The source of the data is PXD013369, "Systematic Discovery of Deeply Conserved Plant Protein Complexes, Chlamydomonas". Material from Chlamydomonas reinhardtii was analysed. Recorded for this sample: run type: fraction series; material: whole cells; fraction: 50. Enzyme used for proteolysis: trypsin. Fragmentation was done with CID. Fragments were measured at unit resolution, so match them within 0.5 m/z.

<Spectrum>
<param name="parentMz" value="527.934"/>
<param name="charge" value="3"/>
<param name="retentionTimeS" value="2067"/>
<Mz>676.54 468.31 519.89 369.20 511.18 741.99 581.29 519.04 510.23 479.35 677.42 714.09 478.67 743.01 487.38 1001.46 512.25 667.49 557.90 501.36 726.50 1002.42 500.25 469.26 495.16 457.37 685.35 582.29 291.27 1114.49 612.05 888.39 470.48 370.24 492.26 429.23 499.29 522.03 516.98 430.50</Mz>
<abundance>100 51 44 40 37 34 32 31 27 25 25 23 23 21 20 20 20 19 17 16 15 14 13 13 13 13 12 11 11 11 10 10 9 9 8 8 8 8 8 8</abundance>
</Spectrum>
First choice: VMEDHEFILVGRH 99%
Chemical formula: C70H108N20O20S; Theoretical neutral mass: 1580.7769 Da; Share of listed intensity explained: 56%; Cleavages seen: 8 of 12; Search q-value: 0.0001; Stretches of unproven order: D4-F7, G11-R12
Fragment ions: 676.54 y11++ | 468.31 y4 | 369.20 y3 | 741.99 y12++ | 581.29 y5 | 714.09 b12++ | 1001.46 b8 | 667.49 y11-H2O++ | 557.90 b9++ | 501.36 b8++ | 1002.42 b8 iso1 | 469.26 y4 iso1 | 495.16 y12+++ | 582.29 y5 iso1 | 291.27 y5++ | 1114.49 b9 | 612.05 y10++ | 888.39 b7 | 370.24 y3 iso1 | 492.26 b8-H2O++ | 522.03 parent-H2O+++